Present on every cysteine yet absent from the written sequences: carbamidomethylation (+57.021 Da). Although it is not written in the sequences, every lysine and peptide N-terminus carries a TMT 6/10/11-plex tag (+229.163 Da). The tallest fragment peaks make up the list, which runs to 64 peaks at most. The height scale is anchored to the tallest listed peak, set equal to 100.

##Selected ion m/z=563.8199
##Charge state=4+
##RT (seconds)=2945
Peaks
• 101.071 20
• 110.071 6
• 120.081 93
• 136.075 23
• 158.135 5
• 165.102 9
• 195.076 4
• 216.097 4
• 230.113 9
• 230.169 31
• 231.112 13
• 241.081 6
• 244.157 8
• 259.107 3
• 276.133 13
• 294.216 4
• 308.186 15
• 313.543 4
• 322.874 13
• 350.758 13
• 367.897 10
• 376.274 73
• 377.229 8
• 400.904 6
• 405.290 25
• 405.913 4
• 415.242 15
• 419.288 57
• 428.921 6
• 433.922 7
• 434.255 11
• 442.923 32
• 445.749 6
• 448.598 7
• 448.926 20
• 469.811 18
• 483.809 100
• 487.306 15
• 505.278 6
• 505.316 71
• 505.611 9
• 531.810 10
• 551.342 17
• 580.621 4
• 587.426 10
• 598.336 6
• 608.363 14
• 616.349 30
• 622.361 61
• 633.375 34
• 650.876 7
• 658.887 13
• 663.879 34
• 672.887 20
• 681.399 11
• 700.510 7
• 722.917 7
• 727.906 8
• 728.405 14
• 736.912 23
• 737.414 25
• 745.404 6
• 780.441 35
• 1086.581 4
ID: KLHEYNTQFQEK - very high, 99%
Modifications: only the fixed ones | Monoisotopic mass: 2251.2570 Da | Error: -2.9 ppm | Matched intensity: 77% | Cleavages seen: 11 of 11 | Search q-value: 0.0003 | From protein: Phosphatidylinositol 3-kinase regulatory subunit alpha (Pik3r1, P26450) | Residues: 448-459 | Precursor neutral mass: 2251.250 Da | Residues whose order the peaks leave open: none
Labelled peaks:
483.81  b4++
120.08  imm(F)
376.27  y1+
505.32  y2+
622.36  b6++
419.29  b3++
780.44  y4+
633.38  y3+
663.88  b7-H2O++
230.17  tag ion
616.35  y3-NH3+
737.41  b8++ M+1
136.08  imm(Y)
736.91  b8++
101.07  imm(Q)
672.89  b7++
448.93  b7+++
487.31  y2-H2O+
415.24  b6+++
308.19  y3-H2O++
728.41  b8-NH3++
276.13  internal QF
350.76  b2++
322.87  b4+++
587.43  b1+
230.11  internal TQ
377.23  b5+++
244.16  y2-H2O++
727.91  b8-H2O++
700.51  b2+
505.28  y6++
445.75  y5-H2O++
110.07  imm(H)
294.22  b1++
216.10  internal NT

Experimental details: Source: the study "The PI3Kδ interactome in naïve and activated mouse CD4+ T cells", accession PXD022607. Sample source (organism): Mus musculus. Experimental condition: material: CD4+ T cell blasts; extract: streptavidin affinity purification; mixed: p110δ-AviTag vs control pull-down, unstimulated vs TCR-stimulated. enzyme=trypsin. Run on Q Exactive Plus, fragmented with HCD.